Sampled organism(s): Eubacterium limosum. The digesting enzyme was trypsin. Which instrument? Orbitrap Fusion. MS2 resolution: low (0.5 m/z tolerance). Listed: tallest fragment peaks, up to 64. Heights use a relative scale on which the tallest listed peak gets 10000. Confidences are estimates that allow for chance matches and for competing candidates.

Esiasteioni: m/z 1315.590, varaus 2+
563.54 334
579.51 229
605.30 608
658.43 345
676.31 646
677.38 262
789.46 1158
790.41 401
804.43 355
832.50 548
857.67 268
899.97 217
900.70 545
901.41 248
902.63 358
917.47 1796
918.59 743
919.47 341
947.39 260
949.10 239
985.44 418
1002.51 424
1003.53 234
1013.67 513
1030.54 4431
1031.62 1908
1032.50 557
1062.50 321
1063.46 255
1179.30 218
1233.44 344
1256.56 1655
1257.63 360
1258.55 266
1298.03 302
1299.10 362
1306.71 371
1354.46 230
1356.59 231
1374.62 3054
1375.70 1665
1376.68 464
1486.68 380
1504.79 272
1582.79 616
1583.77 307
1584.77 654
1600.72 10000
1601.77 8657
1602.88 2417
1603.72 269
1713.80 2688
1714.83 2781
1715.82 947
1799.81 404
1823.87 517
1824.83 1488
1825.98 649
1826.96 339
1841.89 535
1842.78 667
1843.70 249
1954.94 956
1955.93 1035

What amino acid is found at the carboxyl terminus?
It is arginine (R).

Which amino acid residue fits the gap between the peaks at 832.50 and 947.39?
Gap of 114.89 observed, consistent with residue mass 115.03 for aspartate (D).

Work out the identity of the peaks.
mz,ion
605.30,y5
658.43,b5-H2O
676.31,b5
677.38,b5 M+1
789.46,b6
790.41,b6 M+1
832.50,y7
857.67,y15 2+
917.47,b7
918.59,b7 M+1
947.39,y8
1002.51,a8
1030.54,b8
1031.62,b8 M+1
1062.50,y9
1063.46,y9 M+1
1179.30,y20 2+
1256.56,b10
1257.63,b10 M+1
1306.71,prec-H2O 2+
1356.59,y12-H2O
1374.62,y12
1375.70,y12 M+1
1486.68,y13-NH3
1582.79,y14-H2O
1600.72,y14
1601.77,y14 M+1
1713.80,y15
1714.83,y15 M+1
1823.87,y16-H2O
1824.83,y16-NH3
1825.98,y16-NH3 M+1
1841.89,y16
1842.78,y16 M+1
1954.94,y17
1955.93,y17 M+1

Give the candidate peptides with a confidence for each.
LC(cam)C(cam)EIIQLPEPTNDDNLADEDR
Conf.: secure